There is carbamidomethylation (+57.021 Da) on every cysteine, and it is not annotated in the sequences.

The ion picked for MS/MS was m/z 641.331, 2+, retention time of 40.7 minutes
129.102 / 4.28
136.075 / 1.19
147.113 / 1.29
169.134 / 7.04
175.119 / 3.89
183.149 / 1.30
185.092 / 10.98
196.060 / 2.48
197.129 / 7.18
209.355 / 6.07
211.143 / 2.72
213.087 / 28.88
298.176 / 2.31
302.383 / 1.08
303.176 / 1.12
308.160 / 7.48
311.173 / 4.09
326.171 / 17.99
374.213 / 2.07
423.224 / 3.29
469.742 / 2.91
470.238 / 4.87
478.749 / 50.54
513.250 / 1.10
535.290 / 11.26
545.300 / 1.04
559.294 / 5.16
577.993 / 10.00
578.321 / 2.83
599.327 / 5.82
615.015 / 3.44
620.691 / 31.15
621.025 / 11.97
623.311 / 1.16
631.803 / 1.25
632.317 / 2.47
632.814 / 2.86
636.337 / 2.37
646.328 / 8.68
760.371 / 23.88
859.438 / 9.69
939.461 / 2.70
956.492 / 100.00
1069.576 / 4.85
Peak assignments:
175.119 y1 +R
303.176 y2 +Q
374.213 y3 +A
559.294 y5 +GQ
646.328 y6 +S
760.371 y7 +N
859.438 y8 +V
956.492 y9 +P
478.749 y9(2+)
1069.576 y10 +L
535.290 y10(2+)
213.087 b2 +N(+0.98)P
326.171 b3 +L
423.224 b4 +P
636.337 b6 +VN
939.461 y9-NH3
469.742 y9-H2O(2+)
470.238 y9-NH3(2+)
196.060 b2-NH3
308.160 b3-H2O
185.092 a2
298.176 a3
632.814 precursor-NH3(2+)
169.134 internal PV-CO
183.149 internal PL-CO
197.129 internal PV
211.143 internal PL
311.173 internal PVN
Possible sequences:
#1 N(+0.98)PLPVNSGQAQR, 0.99
Modified residues: deamidation on N1
Share of listed intensity explained: 79%
Backbone bonds with an ion: 9 of 11
From protein: Aurora kinase A (AURKA, O14965)
Protein's organism: Homo sapiens
Order not fixed by the main ion series: N1-P2, G8-Q9

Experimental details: The analysed material came from Homo sapiens. The sample: material: cultured breast cancer cells. The technique used to fragment the peptides was HCD.